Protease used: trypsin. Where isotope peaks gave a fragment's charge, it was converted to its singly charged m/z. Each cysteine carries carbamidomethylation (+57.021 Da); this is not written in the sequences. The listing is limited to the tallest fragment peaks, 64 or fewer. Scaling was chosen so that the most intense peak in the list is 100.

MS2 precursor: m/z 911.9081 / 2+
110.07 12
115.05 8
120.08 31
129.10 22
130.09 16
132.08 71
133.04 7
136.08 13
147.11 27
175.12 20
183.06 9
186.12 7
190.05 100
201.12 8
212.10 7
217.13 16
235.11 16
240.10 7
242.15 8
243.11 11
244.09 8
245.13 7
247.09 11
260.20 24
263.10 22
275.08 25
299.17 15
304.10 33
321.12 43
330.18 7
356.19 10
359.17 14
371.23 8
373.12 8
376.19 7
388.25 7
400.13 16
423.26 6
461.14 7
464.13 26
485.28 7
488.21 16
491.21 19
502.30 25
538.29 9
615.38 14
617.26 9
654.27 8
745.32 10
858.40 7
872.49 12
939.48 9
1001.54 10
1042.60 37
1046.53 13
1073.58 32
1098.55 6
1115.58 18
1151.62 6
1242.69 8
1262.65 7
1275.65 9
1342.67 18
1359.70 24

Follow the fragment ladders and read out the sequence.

A precursor at m/z 911.9081 with charge 2+ means a neutral mass of 1821.802 Da.

For the y series, read from the C-terminus and start from water plus a proton (19.018):
y1 147.11: +128.09 = K
y2 260.20: +113.09 = L/I
y3 388.25: +128.05 = Q
y4 502.30: +114.05 = N
y5 615.38: +113.08 = L/I
y7 872.49: +257.11 = possibly A + W, or E + Q (order not shown)
y8 1001.54: +129.05 = E
y9 1115.58: +114.04 = N
y10 1262.65: +147.07 = F
y11 1359.70: +97.05 = P
Final y -> MH+: 463.11 = unidentified residues

The b ladder begins at 1.007 (a proton) and is read from the N-terminus:
b1 190.05: +189.04 = M(+15.99) with the terminal +42.01
b2 304.10: +114.05 = N
b3 464.13: +160.03 = C(+57.02)

The steps fix [Acetyl]-M[Oxidation]NCPFNE(257.11 Da)LNQLK, where a mass stands for residues that they leave open. Each L may be isoleucine.

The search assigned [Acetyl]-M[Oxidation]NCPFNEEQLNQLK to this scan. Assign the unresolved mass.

The gap of 257.11 is EQ, calculated 257.101.
Calculated mass 1821.803 Da; observed 1821.802 Da.

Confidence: 0.99
Annotation: 120.08 F immonium, 129.10 y1-18, 130.09 y1-17, 133.04 C(cam) immonium, 147.11 y1, 190.05 b1, 240.10 b2-64, 260.20 y2, 304.10 b2, 356.19 int(QLN), 359.17 int(PFN), 371.23 y3-17, 388.25 y3, 400.13 b3-64, 464.13 b3, 485.28 y4-17, 488.21 int(PFNE), 502.30 y4, 615.38 y5, 617.26 int(PFNEE), 745.32 int(PFNEEQ), 872.49 y7, 1001.54 y8, 1098.55 y9-17, 1115.58 y9, 1262.65 y10, 1342.67 y11-17, 1359.70 y11